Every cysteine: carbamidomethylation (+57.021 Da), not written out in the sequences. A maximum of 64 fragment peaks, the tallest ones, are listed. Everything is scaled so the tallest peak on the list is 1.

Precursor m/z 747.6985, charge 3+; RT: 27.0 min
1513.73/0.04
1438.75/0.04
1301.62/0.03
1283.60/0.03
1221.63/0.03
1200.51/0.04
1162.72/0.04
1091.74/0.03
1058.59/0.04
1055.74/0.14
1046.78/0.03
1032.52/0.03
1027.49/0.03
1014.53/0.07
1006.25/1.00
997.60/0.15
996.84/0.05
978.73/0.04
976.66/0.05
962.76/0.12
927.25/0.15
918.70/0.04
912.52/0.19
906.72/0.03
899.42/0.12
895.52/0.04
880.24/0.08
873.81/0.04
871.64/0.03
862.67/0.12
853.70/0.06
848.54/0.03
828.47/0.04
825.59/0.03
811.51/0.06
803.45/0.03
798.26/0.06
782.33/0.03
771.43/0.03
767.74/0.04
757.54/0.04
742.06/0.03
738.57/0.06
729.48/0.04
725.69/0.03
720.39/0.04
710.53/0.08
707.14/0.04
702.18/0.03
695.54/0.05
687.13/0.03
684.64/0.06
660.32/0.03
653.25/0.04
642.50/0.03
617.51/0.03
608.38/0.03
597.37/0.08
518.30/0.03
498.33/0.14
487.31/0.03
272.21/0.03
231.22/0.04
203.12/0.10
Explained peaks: 498.33 y4, 597.37 y5, 710.53 y6, 811.51 y7, 997.60 y9, 1438.75 y13, 862.67 y15 2+, 927.25 y16 2+, 962.76 y17 2+, 1006.25 y18 2+, 1055.74 y19 2+, 231.22 b2, 518.30 b5, 803.45 b7, 1301.62 b12, 1283.60 b12-H2O, 1513.73 b14-H2O, 203.12 a2
Assignment: MVSAEERPQTDGETIVPPER
Match probability: 99%
Modifications: none
Elemental formula: C93H153N27O35S
Intensity explained: 54%
Bonds covered: 12 of 19
Measured neutral mass: 2240.074 Da
Order not fixed by the main ion series: E6-R7, P8-D11, P17-R20

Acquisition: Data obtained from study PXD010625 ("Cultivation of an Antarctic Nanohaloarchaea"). Experimental condition: run type: fraction series; organism: Candidatus Nanohaloarchaeum antarcticus with Halorubrum lacusprofundi (enrichment co-culture); material: cells (whole cell protein extract); extract: SDS-PAGE gel slice, in-gel trypsin digest; fraction: gel slice below 52 kDa. Digestion was done with trypsin. The peptides were measured on Orbitrap Fusion Lumos. Fragment masses are of low resolution, good to about 0.5 m/z.